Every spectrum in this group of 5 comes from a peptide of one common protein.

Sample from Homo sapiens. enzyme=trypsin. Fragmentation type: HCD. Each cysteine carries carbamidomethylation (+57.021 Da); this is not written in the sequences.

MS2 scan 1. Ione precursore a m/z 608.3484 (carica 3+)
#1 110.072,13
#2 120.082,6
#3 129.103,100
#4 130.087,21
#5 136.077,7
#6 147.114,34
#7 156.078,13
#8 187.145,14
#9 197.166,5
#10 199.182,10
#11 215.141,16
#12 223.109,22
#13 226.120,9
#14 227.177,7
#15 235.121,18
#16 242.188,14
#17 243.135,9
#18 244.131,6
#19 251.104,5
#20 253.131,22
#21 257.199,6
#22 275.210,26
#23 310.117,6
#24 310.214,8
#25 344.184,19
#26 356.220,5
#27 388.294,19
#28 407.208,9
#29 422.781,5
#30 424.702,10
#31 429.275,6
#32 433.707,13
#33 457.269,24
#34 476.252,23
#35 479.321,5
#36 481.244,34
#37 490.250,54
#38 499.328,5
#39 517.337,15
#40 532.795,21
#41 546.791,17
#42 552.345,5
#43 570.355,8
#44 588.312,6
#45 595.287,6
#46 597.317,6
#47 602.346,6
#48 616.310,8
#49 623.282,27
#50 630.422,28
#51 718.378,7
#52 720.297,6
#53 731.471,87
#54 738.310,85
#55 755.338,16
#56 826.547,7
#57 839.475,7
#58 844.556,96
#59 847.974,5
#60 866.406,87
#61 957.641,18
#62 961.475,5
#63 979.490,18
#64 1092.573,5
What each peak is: y1-H2O = 129.10 | y1-NH3 = 130.09 | imm(Y) = 136.08 | y1 = 147.11 | internal-LT-CO = 187.15 | internal-IL-CO = 199.18 | internal-LT = 215.14 | a2 = 223.11 | internal-IL = 227.18 | internal-KI = 242.19 | internal-IE = 243.14 | internal-DK = 244.13 | b2 = 251.10 | y2-H2O = 257.20 | y2 = 275.21 | internal-TIE = 344.18 | internal-IEI = 356.22 | y3 = 388.29 | b3 = 407.21 | y7²⁺ = 422.78 | b7-H2O²⁺ = 424.70 | b7²⁺ = 433.71 | internal-LTIE = 457.27 | y8²⁺ = 479.32 | b8-H2O²⁺ = 481.24 | b8²⁺ = 490.25 | y4-H2O = 499.33 | y4 = 517.34 | b9²⁺ = 546.79 | b10-H2O²⁺ = 588.31 | a5 = 595.29 | b10²⁺ = 597.32 | parent-H2O³⁺ = 602.35 | b5 = 623.28 | y5 = 630.42 | b12²⁺ = 718.38 | b6-H2O = 720.30 | y6 = 731.47 | b6 = 738.31 | y7-H2O = 826.55 | y7 = 844.56 | b7 = 866.41 | y8 = 957.64 | b8-H2O = 961.48 | b8 = 979.49 | b9 = 1092.57
Hits:
#1 SYRSEDKILTIEIKK - confident

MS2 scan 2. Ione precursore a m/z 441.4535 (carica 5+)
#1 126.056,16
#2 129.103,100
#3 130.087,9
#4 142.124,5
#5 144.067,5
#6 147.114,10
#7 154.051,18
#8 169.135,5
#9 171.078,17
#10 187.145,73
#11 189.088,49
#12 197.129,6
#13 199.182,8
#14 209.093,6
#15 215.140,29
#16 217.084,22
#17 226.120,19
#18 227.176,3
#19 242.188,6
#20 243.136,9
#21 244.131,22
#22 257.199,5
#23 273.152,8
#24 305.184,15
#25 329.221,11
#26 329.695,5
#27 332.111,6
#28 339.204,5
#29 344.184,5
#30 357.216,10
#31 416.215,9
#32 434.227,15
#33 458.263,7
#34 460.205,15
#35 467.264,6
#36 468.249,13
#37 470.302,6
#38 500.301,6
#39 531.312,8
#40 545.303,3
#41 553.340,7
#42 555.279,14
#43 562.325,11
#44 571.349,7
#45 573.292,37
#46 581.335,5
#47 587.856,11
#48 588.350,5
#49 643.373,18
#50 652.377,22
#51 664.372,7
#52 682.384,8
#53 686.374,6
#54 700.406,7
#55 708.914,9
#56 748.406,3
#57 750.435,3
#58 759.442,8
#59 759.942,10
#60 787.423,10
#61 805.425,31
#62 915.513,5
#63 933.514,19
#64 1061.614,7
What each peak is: y1-H2O = 129.10 | y1-NH3 = 130.09 | y1 = 147.11 | internal-LT-CO = 187.15 | a2 = 189.09 | internal-LT-H2O = 197.13 | internal-IL-CO = 199.18 | internal-LT = 215.14 | b2 = 217.08 | internal-IL = 227.18 | internal-KI = 242.19 | internal-IE = 243.14 | internal-DK = 244.13 | internal-KK = 257.20 | y5-NH3²⁺ = 273.15 | y3 = 305.18 | b3 = 332.11 | internal-TIE = 344.18 | internal-DKI = 357.22 | y4-H2O = 416.22 | y4 = 434.23 | y8-H2O²⁺ = 458.26 | b4 = 460.21 | y8²⁺ = 467.26 | internal-DKIL = 470.30 | internal-KKGW = 500.30 | y9²⁺ = 531.31 | y5-NH3 = 545.30 | b5-H2O = 555.28 | y5 = 562.33 | b5 = 573.29 | y10²⁺ = 587.86 | y11-H2O²⁺ = 643.37 | y11²⁺ = 652.38 | b6 = 686.37 | y12-NH3²⁺ = 700.41 | y12²⁺ = 708.91 | y6 = 748.41 | y13-H2O²⁺ = 750.44 | y13²⁺ = 759.44 | y13²⁺ M+1 = 759.94 | b7 = 787.42 | y7 = 805.43 | y8-H2O = 915.51 | y8 = 933.51 | y9 = 1061.61
Hits:
#1 SEDKILTIEIKKGWKEGTK - confident

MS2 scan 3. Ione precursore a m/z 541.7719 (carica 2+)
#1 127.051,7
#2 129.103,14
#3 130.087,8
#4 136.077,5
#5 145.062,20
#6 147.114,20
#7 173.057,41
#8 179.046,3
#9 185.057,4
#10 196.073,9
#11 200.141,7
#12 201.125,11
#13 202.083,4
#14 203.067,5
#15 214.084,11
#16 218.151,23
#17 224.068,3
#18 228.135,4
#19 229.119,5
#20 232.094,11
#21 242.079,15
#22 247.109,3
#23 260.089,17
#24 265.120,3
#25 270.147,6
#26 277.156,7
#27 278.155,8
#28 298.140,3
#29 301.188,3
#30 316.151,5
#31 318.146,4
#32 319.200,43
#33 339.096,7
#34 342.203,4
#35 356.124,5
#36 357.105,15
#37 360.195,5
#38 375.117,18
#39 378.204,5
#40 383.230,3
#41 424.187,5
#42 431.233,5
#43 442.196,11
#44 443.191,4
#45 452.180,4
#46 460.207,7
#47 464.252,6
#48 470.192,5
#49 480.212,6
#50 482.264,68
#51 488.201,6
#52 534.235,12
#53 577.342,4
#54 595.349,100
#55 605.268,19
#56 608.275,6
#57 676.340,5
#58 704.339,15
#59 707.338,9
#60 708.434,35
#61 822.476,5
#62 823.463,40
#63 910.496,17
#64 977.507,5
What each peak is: y1-H2O = 129.10 | y1-NH3 = 130.09 | imm(Y) = 136.08 | a2 = 145.06 | y1 = 147.11 | b2 = 173.06 | internal-SN[Deamidated]-H2O = 185.06 | y2-H2O = 200.14 | y2-NH3 = 201.13 | internal-SN[Deamidated] = 203.07 | y2 = 218.15 | internal-N[Deamidated]I = 229.12 | a3 = 232.09 | b3-H2O = 242.08 | internal-YT-H2O = 247.11 | b3 = 260.09 | internal-YT = 265.12 | internal-IY = 277.16 | internal-SN[Deamidated]I-H2O = 298.14 | y3-H2O = 301.19 | internal-SN[Deamidated]I = 316.15 | y3 = 319.20 | internal-N[Deamidated]II = 342.20 | b4-H2O = 357.11 | internal-IYT-H2O = 360.20 | b4 = 375.12 | internal-IYT = 378.20 | a5 = 460.21 | y4-H2O = 464.25 | b5-H2O = 470.19 | y4 = 482.26 | b5 = 488.20 | y5-H2O = 577.34 | y5 = 595.35 | y6 = 708.43 | y7 = 823.46 | y8 = 910.50
Hits:
#1 DGSN[Deamidated]IIYTAK - confident

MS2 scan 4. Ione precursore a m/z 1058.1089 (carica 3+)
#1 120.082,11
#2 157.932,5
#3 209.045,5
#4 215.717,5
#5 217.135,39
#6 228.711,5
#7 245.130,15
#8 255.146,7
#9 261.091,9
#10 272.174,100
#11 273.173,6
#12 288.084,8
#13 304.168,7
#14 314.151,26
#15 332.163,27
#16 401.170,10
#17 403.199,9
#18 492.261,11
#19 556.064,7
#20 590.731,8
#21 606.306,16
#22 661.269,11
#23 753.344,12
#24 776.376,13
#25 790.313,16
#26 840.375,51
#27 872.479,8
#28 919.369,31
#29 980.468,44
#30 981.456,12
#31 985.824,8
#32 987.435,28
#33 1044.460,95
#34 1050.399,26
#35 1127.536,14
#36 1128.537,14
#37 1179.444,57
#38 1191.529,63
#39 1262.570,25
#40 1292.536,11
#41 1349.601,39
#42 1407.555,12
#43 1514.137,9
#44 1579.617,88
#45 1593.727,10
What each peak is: imm(F) = 120.08 | internal-PF-CO = 217.14 | internal-PF = 245.13 | y2-NH3 = 255.15 | internal-EM = 261.09 | y2 = 272.17 | internal-DGD = 288.08 | internal-PFS-H2O = 314.15 | internal-PFS = 332.16 | internal-IDGD = 401.17 | internal-PFSA = 403.20 | y4 = 492.26 | y5 = 606.31 | b7 = 661.27 | y6 = 753.34 | y7-CH4SO = 776.38 | b8 = 790.31 | y7 = 840.38 | b9 = 919.37 | y9-CH4SO = 980.47 | y8 = 987.44 | y9 = 1044.46 | b10 = 1050.40 | y10-CH4SO = 1127.54 | y10-CH4SO M+1 = 1128.54 | b11 = 1179.44 | y10 = 1191.53 | y11 = 1262.57 | b12 = 1292.54 | y12 = 1349.60 | b13 = 1407.56 | b15 = 1579.62 | y14 = 1593.73
Hits:
#1 MGGGRDSEEMEIDGDPFSAFGFSM[Oxidation]NGYPR - confident

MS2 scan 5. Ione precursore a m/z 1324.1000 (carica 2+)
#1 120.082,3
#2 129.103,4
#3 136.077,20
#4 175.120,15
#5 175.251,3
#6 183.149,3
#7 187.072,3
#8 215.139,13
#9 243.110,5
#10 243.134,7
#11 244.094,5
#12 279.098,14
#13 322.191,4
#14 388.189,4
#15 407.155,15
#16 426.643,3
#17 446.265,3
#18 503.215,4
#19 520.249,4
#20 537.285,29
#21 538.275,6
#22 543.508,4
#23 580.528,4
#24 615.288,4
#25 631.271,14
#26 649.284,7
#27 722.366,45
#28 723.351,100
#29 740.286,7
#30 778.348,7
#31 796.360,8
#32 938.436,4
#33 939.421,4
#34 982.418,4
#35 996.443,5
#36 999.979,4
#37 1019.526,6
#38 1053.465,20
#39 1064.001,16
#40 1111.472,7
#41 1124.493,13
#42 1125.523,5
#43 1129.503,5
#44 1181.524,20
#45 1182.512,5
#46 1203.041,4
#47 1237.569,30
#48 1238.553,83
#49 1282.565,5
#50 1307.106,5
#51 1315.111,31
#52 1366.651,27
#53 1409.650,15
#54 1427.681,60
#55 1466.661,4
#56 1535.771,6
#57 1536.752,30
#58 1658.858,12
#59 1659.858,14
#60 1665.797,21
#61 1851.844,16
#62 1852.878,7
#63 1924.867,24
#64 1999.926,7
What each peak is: imm(F) = 120.08 | imm(Y) = 136.08 | y1 = 175.12 | internal-GE = 187.07 | a2 = 215.14 | internal-GGAG = 243.11 | b2 = 243.13 | internal-DQ = 244.09 | internal-YD = 279.10 | y2 = 322.19 | b3-H2O = 388.19 | internal-YDQ = 407.16 | b4-H2O = 503.22 | y5-NH3 = 520.25 | y5 = 537.29 | b5-H2O = 631.27 | b5 = 649.28 | y7 = 723.35 | b6-H2O = 778.35 | b6 = 796.36 | y9 = 939.42 | b8 = 982.42 | y10 = 996.44 | y21²⁺ = 999.98 | y11 = 1053.47 | y22²⁺ = 1064.00 | b9 = 1111.47 | y12 = 1124.49 | y13 = 1181.52 | y24²⁺ = 1203.04 | y14 = 1238.55 | parent-H2O²⁺ = 1315.11 | y15 = 1366.65 | b12 = 1409.65 | b13 = 1466.66 | y17 = 1536.75 | y18 = 1665.80 | y20 = 1851.84 | b19 = 1924.87
Hits:
#1 EIYDQFGEEGLKGGAGGTDGQ[Deamidated]GGTFR - confident

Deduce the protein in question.
DnaJ homolog subfamily B member 4 (DNAJB4, Q9UDY4).

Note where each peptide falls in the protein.
EIYDQFGEEGLKGGAGGTDGQGGTFR (62-87), MGGGRDSEEMEIDGDPFSAFGFSMNGYPR (116-144), SYRSEDKILTIEIKK (192-206), SEDKILTIEIKKGWKEGTK (195-213), DGSNIIYTAK (246-255).

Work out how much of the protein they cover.
87 of 337 residues covered (26%).